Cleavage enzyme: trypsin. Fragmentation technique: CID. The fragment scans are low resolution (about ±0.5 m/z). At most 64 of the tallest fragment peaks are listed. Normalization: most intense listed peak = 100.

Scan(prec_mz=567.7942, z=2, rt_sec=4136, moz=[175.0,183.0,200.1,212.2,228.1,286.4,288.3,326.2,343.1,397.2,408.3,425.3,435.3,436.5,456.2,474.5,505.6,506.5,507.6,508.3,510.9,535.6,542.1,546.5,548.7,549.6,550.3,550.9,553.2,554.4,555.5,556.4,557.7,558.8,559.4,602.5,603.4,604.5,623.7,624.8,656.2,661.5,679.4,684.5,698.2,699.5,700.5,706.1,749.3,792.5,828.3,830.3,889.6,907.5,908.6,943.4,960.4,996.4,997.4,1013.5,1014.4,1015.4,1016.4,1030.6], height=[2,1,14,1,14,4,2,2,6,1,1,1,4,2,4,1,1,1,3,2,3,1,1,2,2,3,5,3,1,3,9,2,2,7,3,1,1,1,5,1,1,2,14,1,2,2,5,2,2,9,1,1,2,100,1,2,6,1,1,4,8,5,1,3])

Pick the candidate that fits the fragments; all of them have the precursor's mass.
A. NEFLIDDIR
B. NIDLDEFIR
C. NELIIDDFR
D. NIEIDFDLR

B, sequence NIDLDEFIR. b and y ions matched: 4 for A, 12 for B, 4 for C and 7 for D.

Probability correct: 99%
Assigned peaks: 175.0 (y1) | 288.3 (y2) | 435.3 (y3) | 679.4 (y5) | 792.5 (y6) | 907.5 (y7) | 510.9 (y8²⁺) | 228.1 (b2) | 343.1 (b3) | 456.2 (b4) | 700.5 (b6) | 960.4 (b8) | 661.5 (y5-H2O) | 889.6 (y7-H2O) | 326.2 (b3-NH3) | 554.4 (b5-NH3) | 200.1 (a2) | 558.8 (p-H2O²⁺) | 908.6 (y7 M+1)